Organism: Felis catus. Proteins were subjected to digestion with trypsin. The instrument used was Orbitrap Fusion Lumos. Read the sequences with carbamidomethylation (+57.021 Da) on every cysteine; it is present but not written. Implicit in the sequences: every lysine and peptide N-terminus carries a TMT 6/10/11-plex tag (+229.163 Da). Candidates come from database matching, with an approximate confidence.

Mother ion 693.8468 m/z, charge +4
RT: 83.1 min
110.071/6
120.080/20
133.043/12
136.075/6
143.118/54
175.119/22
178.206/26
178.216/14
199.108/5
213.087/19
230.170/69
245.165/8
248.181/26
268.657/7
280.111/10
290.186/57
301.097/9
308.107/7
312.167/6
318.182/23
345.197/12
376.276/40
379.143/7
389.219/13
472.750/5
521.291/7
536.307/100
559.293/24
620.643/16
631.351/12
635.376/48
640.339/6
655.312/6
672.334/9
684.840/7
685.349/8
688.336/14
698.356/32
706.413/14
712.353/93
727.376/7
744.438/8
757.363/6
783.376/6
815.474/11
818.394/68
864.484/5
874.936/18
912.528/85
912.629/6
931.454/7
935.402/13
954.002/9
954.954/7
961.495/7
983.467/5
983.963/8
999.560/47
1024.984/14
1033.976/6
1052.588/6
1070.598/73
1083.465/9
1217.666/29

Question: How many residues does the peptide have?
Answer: 18 residues in total.

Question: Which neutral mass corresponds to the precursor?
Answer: Result 2771.358 Da; calc: (m/z − 1.00728) × 4.

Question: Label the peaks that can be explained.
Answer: imm(C(cam)) at 133.04, tag ion at 230.17, y2++ at 268.66, b1 at 345.20, y1 at 376.28, y2 at 536.31, b3 at 559.29, y3 at 635.38, b4 at 688.34, y4 at 706.41, b8++ at 712.35, b10++ at 818.39, y6 at 864.48, b11++ at 874.94, b6 at 935.40, y13-H2O++ at 954.00, b12++ at 954.95, b13++ at 983.47, b13++ M+1 at 983.96, b14-H2O++ at 1024.98, b14++ at 1033.98

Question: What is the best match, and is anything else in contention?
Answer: DVDECSMKPDICGTAVCK 0.99

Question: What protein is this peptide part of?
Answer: Vitamin K-dependent protein S (PROS1, A0ABI7XN73), residues 243 to 260.

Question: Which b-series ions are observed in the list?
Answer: b1, b3, b4, b6, b8, b10, b11, b12, b13 and b14.

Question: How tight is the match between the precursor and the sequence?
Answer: The error is +0.4 ppm relative to the theoretical m/z of 693.8465.